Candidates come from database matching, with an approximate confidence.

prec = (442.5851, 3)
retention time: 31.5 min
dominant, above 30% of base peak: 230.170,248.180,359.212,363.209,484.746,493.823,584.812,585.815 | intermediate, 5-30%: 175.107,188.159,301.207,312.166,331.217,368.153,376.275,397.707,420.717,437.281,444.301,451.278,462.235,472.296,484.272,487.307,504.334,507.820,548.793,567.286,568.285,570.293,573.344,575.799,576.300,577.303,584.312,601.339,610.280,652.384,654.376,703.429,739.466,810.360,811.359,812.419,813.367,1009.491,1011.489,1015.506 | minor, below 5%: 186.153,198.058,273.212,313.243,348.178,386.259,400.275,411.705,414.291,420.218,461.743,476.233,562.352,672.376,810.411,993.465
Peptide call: [TMT6plex]-EELADYK[TMT6plex]
Reliability: 0.65
Alternatives: other (0.35)
Fragment matches:
376.28: y(1) +K[TMT6plex]
363.21: y(4)++ +ADY
484.27: y(6)++ +EL
359.21: b(1) +[TMT6plex]-E
601.34: b(3) +EL
672.38: b(4) +A
331.22: a(1)
573.34: a(3)
230.17: tag ion

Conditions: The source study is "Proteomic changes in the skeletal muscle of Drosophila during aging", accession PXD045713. Sample from Drosophila melanogaster. Conditions of this sample: run type: fraction series; strain: w1118; material: thorax (skeletal muscle), male; mixed conditions: age 1 week and 8 weeks; fraction: 4. Digestion of the proteins employed trypsin. Tandem mass spectra were obtained on Orbitrap Fusion by means of HCD fragmentation.